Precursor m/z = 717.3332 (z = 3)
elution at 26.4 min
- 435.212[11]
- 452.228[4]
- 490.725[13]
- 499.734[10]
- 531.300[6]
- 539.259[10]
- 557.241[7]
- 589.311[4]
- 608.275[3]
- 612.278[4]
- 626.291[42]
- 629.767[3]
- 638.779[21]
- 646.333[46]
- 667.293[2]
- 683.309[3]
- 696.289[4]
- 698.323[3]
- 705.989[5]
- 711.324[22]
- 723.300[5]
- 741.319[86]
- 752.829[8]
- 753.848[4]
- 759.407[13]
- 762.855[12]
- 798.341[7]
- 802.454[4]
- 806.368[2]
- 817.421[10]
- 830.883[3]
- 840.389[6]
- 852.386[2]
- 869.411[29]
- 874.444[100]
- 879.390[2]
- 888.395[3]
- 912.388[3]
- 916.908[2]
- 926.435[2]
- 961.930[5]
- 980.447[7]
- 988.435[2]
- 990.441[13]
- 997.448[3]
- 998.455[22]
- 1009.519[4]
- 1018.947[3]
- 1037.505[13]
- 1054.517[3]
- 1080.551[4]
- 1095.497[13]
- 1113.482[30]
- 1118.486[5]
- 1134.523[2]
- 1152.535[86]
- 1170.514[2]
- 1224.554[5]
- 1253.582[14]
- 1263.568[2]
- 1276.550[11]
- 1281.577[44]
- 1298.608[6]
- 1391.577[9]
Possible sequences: {"RIGFD(cam)LDYDEKDSSYNR": "40%", "(cam)-RIGFDLDYDEKDSSYNR": "25%", "something else": "35%"}
Measured neutral mass: 2148.978 Da
Interpreted peaks (first sequence):
452.228: y3 +YNR
539.259: y4 +S
626.291: y5 +S
741.319: y6 +D
869.411: y7 +K
435.212: y7^2
998.455: y8 +E
499.734: y8^2
1113.482: y9 +D
557.241: y9^2
1276.550: y10 +Y
638.779: y10^2
1391.577: y11 +D
696.289: y11^2
752.829: y12^2 +L
912.388: y14^2 +FD(cam)
997.448: y16^2 +IG
646.333: b5
759.407: b6 +L
874.444: b7 +D
1037.505: b8 +Y
1152.535: b9 +D
1281.577: b10 +E
762.855: b12^2 +KD
806.368: b13^2 +S
988.435: b16^2 +SYN
608.275: y5-18
723.300: y6-18
852.386: y7-17
980.447: y8-18
490.725: y8-18^2
629.767: y10-18^2
1134.523: b9-18
1263.568: b10-18
753.848: b12-18^2
1009.519: a8
1253.582: a10
711.324: p-18^3

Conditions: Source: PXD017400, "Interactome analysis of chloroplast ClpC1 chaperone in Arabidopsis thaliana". The biological source of the sample is Arabidopsis thaliana. Recorded for this sample: material: rosette leaf, StrepTactin affinity eluate. The proteins were cleaved with trypsin. The measurements were made on Q Exactive.